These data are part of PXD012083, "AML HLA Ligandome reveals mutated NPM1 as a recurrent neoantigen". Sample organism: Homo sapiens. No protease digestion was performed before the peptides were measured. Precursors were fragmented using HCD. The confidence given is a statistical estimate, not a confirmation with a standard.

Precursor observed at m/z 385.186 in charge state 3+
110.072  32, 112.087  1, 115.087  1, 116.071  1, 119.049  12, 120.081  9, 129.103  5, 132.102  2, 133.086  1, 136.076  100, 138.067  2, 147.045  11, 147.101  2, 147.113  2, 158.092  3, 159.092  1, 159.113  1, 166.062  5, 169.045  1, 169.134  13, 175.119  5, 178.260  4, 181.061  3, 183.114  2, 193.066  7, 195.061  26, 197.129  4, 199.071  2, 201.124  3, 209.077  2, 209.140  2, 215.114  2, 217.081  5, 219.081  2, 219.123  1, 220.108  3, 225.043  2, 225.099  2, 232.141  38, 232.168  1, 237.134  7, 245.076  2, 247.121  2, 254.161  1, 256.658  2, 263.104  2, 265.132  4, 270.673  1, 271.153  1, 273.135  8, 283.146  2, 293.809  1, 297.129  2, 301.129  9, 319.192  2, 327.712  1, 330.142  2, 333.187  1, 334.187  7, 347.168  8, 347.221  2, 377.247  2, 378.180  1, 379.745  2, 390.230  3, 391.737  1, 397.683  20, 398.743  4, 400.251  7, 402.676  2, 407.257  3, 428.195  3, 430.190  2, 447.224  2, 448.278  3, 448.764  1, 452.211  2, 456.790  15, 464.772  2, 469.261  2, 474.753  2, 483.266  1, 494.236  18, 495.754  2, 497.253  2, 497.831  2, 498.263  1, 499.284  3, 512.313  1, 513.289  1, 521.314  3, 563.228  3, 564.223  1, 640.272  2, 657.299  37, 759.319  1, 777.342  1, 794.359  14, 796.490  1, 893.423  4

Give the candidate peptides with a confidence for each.
YPVHYFDGR - 0.99

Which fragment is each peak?
Y immonium = 136.08, y2 = 232.14, y5 = 657.30, H immonium = 110.07, y6++ = 397.68, y4 = 494.24, y6 = 794.36, internal-PV-CO = 169.13, F immonium = 120.08, internal-HY = 301.13, y3 = 347.17, internal-HY-CO = 273.14, internal-PVH = 334.19, internal-VH = 237.13, y1 = 175.12, y7 = 893.42, internal-PV = 197.13, internal-HYFD = 563.23, y1-NH3 = 158.09, y3-NH3 = 330.14, internal-VH-CO = 209.14, y2-NH3 = 215.11, b4 = 497.25, internal-FD = 263.10, y5-NH3 = 640.27, R-NH3 immonium = 112.09